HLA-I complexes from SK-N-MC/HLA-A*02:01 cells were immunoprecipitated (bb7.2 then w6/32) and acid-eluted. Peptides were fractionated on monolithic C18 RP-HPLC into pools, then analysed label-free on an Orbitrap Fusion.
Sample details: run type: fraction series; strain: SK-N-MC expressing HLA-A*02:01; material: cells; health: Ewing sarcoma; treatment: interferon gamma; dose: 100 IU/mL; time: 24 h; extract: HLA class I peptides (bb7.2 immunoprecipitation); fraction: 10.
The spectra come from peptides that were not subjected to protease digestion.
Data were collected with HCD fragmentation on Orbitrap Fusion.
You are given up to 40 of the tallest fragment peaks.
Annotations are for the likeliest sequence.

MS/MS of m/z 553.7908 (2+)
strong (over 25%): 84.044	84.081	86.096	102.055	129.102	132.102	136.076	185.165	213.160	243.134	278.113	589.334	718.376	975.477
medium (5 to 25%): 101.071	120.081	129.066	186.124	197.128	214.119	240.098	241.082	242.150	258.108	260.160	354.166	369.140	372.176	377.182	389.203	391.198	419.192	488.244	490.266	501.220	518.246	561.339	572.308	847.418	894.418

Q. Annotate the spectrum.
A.
132.10  y1
260.16  y2
389.20  y3
518.25  y4
894.42  y7
213.16  b2
490.27  b4
589.33  b5
718.38  b6
847.42  b7
975.48  b8
242.15  y2-H2O
243.13  y2-NH3
372.18  y3-NH3
501.22  y4-NH3
572.31  b5-NH3
185.17  a2
561.34  a5
186.12  internal NV-CO
214.12  internal NV
240.10  internal EQ-H2O
258.11  internal EQ
278.11  internal YN
377.18  internal YNV
391.20  internal LYN
84.04  immonium E-H2O
86.10  immonium L/I
101.07  immonium Q
102.06  immonium E
136.08  immonium Y

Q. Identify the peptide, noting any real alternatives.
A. {"VLYNVEEQL": "99%"}

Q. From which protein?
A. Echinoderm microtubule-associated protein-like 1 (EML1, O00423), residues 255 to 263.

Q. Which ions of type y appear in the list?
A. y1, y2, y3, y4 and y7.

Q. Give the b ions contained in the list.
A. b2, b4, b5, b6, b7 and b8.